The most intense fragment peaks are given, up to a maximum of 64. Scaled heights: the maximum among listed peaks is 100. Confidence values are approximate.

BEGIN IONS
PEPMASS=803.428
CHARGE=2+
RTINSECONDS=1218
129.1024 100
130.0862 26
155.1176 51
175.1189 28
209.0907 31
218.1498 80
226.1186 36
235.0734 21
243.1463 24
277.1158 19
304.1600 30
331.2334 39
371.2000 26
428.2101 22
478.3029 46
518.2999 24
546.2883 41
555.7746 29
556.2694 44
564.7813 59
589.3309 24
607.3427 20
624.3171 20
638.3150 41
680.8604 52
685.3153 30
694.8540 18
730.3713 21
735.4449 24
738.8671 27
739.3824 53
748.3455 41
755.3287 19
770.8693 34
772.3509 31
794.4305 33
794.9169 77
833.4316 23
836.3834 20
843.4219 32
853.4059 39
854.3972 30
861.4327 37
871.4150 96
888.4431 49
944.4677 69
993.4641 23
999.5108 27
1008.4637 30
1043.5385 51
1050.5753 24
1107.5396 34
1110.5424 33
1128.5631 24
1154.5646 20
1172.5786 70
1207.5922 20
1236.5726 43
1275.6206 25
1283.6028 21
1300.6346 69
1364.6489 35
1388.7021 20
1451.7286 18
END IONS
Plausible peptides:
1. (+26.02)-KGSEQESVKEFLAK - unlikely, 30%
Neutral mass: 1604.841 Da
Interpreted peaks: 129.1024 = y1-H2O, 871.4150 = b8, 218.1498 = y2, 794.9169 = precursor-NH3++, 564.7813 = b10++, 155.1176 = b1, 478.3029 = y4, 556.2694 = b5, 638.3150 = b11++, 853.4059 = b8-H2O, 331.2334 = y3, 794.4305 = precursor-H2O++, 1110.5424 = b10-H2O, 843.4219 = a8, 772.3509 = b7, 854.3972 = b8-NH3, 685.3153 = b6, 555.7746 = b10-H2O++, 999.5108 = b9, 130.0862 = y1-NH3, 1275.6206 = b11, 1128.5631 = b10, 518.2999 = int. KEFL, 589.3309 = y5-H2O, 735.4449 = y6, 1050.5753 = y9, 428.2101 = b4, 730.3713 = b13++, 607.3427 = y5, 1388.7021 = b12, 277.1158 = int. EF, 755.3287 = b7-NH3, 694.8540 = b12++, 1451.7286 = y13

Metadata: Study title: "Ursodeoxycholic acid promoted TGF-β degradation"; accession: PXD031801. The sample was sourced from Mus musculus. Peptides were generated by digestion with trypsin. Fragmentation by HCD; spectra measured on Orbitrap Fusion Lumos.